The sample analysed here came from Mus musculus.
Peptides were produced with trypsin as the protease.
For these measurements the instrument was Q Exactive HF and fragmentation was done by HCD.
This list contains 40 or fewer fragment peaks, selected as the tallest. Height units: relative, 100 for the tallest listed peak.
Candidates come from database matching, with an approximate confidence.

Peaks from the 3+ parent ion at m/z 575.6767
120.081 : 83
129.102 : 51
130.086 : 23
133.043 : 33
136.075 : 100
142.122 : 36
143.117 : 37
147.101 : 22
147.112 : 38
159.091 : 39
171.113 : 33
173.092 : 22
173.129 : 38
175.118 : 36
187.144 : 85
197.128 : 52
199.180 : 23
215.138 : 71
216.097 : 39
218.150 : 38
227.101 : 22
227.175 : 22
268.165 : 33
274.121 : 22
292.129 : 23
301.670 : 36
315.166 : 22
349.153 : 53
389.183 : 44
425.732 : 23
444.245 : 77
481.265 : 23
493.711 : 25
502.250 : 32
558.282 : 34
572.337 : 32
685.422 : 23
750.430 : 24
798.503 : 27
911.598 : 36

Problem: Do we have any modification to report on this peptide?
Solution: The answer is no.

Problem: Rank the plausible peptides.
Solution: LTAVDQSVLLLKPEAK
Probability: 0.99
Runners-up: nothing close

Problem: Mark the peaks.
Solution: 147.112 y1 | 218.150 y2 | 444.245 y4 | 572.337 y5 | 685.422 y6 | 798.503 y7 | 911.598 y8 | 215.138 b2 | 129.102 y1-H2O | 130.086 y1-NH3 | 197.128 b2-H2O | 268.165 b3-H2O | 187.144 a2 | 315.166 internal QSV